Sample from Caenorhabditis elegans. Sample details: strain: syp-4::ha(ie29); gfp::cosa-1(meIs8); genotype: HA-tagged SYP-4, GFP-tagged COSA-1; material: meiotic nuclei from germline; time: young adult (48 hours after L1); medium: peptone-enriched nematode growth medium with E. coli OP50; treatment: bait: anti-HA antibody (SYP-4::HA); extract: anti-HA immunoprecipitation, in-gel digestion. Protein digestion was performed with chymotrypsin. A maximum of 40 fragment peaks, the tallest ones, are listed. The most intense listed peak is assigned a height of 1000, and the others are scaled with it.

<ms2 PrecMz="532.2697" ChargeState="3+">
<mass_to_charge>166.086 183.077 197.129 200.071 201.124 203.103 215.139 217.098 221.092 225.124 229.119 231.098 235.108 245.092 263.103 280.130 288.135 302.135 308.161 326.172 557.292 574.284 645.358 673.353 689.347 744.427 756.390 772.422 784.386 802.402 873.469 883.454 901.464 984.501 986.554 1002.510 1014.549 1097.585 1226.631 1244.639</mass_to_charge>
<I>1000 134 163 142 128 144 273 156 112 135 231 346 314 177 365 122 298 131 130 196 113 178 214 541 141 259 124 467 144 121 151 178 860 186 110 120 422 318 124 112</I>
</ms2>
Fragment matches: 166.09 y1; 901.46 b8; 673.35 b6; 772.42 b7; 1014.55 b9; 263.10 y2-NH3; 231.10 TE internal; 1097.59 b10-H2O; 215.14 LT internal; 744.43 a7; 229.12 VE internal; 645.36 a6; 883.45 b8-H2O; 574.28 b5; 197.13 LT-H2O internal; 873.47 a8; 203.10 TE-CO internal; 302.14 TEA internal; 201.12 VE-CO internal; 1226.63 b11-H2O; 280.13 y2; 1244.64 b11; 986.55 a9
Best hit: SKKDDVVELTEANF (prob. 0.99)
Molecular formula: C69H111N17O26
Precursor error: -0.8 ppm
Explained intensity: 71%
Bonds covered: 8 of 13
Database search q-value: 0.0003
Taxon: Caenorhabditis elegans
Stretches of unproven order: S1-D5, T10-E11